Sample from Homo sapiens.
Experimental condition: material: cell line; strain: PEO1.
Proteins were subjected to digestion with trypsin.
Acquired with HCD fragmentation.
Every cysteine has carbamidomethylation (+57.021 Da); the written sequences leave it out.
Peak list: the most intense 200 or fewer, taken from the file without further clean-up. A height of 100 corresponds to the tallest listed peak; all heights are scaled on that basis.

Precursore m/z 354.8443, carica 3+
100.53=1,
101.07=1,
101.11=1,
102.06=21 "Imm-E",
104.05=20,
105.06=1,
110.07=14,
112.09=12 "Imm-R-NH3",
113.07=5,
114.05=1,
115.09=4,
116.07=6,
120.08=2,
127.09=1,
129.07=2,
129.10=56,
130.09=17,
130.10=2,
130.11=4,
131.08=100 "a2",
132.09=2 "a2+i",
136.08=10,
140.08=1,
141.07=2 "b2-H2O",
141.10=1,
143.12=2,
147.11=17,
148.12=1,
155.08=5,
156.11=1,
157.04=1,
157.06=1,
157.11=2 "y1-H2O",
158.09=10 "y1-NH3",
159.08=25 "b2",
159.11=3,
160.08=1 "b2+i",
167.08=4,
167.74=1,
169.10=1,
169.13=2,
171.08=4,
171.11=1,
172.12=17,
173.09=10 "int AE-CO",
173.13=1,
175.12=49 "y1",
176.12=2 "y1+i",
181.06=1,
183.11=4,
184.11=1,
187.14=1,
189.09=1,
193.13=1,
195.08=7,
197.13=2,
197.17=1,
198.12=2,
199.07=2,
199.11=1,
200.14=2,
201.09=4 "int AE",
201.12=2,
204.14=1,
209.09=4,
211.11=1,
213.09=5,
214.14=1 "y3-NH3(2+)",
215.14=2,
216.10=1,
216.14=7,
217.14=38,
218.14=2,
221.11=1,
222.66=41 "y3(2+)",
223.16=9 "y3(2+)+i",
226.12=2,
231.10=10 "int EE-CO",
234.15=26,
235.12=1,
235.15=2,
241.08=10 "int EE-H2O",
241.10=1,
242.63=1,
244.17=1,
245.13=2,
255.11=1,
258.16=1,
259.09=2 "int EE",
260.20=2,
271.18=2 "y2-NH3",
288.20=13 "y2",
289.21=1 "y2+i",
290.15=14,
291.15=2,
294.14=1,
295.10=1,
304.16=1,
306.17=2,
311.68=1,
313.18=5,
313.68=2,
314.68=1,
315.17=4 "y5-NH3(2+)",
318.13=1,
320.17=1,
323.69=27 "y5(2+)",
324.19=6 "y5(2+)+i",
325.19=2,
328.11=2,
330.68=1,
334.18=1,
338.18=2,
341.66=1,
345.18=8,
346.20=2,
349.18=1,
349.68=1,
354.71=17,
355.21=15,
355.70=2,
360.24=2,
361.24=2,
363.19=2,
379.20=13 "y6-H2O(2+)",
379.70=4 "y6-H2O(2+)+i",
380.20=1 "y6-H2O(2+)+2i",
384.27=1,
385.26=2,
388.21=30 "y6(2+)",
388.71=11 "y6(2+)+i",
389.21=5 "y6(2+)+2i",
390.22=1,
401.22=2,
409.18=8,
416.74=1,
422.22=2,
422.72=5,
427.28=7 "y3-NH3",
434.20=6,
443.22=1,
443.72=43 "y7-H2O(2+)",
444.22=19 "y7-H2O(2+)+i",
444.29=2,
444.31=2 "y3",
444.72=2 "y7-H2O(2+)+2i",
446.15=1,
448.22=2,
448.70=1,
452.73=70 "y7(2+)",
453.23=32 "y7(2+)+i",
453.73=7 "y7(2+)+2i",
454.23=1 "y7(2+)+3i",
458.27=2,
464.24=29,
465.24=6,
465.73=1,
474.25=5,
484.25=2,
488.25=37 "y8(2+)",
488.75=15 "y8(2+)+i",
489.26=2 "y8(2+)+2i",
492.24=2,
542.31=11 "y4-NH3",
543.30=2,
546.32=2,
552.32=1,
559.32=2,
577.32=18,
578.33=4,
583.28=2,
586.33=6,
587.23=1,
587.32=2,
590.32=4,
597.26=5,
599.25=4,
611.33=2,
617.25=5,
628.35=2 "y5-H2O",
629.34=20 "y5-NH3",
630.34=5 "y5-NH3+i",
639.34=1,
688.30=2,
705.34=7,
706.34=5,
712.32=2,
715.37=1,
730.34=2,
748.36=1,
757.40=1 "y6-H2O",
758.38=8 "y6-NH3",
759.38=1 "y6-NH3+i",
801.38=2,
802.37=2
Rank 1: SAEESDRLR, probability 99%
Precursor error: +0.9 ppm
Explained intensity: 54%
Bonds covered: 7 of 8
Species: Homo sapiens
Measured neutral mass: 1061.511 Da
Order taken from the database: S5-D6